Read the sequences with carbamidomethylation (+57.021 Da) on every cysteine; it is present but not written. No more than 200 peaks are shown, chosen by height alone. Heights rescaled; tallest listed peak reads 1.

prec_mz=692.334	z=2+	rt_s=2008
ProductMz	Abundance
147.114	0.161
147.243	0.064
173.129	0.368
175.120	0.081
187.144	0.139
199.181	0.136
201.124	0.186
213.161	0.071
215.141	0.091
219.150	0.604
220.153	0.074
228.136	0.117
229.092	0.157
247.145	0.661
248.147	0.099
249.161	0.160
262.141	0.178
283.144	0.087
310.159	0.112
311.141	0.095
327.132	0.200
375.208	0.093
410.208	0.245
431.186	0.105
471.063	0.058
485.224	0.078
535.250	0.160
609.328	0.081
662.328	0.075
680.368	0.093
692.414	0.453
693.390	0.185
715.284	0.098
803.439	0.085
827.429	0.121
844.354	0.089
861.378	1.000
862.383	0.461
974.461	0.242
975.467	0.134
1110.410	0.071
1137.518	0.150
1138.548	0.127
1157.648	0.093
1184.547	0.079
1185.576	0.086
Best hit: VFYLPNDWSDK, 99%
Modified residues: none
Molecular formula: C66H90N14O19
Theoretical neutral mass: 1382.6507 Da
Intensity explained: 56%
Bond coverage: 6 of 10
Measured neutral mass: 1382.653 Da
Stretches of unproven order: V1-F2, P5-D7, W8-S9
Ions assigned:
861.378  y7
247.145  b2
219.150  a2
862.383  y7 isotope
410.208  b3
974.461  y8
327.132  internal-PND
262.141  y2
147.114  y1
535.250  y4
1137.518  y9
975.467  y8 isotope
248.147  b2 isotope
311.141  internal-FY
844.354  y7-17
283.144  internal-FY-28
220.153  a2 isotope

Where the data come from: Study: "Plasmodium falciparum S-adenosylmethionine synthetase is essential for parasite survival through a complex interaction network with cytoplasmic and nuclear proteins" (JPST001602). Conditions of this sample: organism: Plasmodium falciparum; strain: NF54; extract: streptavidin pull-down of biotinylated proteins; method: nanoLC-MS/MS Orbitrap Exploris 480 DDA positive mode. Protease: trypsin. The experiment used HCD for fragmentation.